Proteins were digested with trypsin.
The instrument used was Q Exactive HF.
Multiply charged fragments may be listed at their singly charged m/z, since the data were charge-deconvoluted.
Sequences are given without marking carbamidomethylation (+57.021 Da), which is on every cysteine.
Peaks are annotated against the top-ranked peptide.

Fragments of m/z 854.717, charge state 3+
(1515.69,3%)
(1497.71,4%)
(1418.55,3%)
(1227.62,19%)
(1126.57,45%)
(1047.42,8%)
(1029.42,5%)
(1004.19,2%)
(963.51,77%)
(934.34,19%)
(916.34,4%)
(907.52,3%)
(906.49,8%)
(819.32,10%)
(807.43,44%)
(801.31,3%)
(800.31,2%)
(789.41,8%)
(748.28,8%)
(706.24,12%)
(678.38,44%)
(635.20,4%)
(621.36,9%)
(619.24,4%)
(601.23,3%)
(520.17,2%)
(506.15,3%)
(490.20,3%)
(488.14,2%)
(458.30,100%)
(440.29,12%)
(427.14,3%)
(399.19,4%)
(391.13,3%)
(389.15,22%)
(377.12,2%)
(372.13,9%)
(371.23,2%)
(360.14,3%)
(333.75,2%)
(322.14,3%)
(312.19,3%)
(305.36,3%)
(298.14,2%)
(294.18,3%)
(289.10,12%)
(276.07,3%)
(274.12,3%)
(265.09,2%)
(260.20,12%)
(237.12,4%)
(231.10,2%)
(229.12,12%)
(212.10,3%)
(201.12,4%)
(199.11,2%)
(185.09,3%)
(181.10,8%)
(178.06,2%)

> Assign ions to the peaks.
- int(PT-H2O), 181.10
- int(PT), 199.11
- a2, 201.12
- b2, 229.12
- int(TE), 231.10
- y2, 260.20
- int(LC), 274.12
- int(DC), 276.07
- int(CQ), 289.10
- int(PTL-H2O), 294.18
- int(PTL), 312.19
- int(TYG), 322.14
- int(TEE), 360.14
- b3, 389.15
- y4-H2O, 440.29
- y4, 458.30
- b4, 490.20
- int(DCTE), 506.15
- int(CTEE), 520.17
- b5-H2O, 601.23
- b5, 619.24
- y5, 621.36
- y6, 678.38
- b6, 748.28
- y7-H2O, 789.41
- b7-H2O, 801.31
- y7, 807.43
- b7, 819.32
- y8, 906.49
- b8-H2O, 916.34
- b8, 934.34
- y9, 963.51
- b9-H2O, 1029.42
- b9, 1047.42
- y10, 1126.57
- y11, 1227.62
- b12-H2O, 1418.55
- y13-H2O, 1497.71
- y13, 1515.69

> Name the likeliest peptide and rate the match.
{"IDCTEEADLCQTYGVEGYPTLK": 0.99}

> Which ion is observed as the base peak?
m/z 458.30 is y4: the last 4 residues (PTLK), charge 1+.

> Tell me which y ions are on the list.
y2, y4, y5, y6, y7, y8, y9, y10, y11 and y13.

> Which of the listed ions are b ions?
b2, b3, b4, b5, b6, b7, b8 and b9.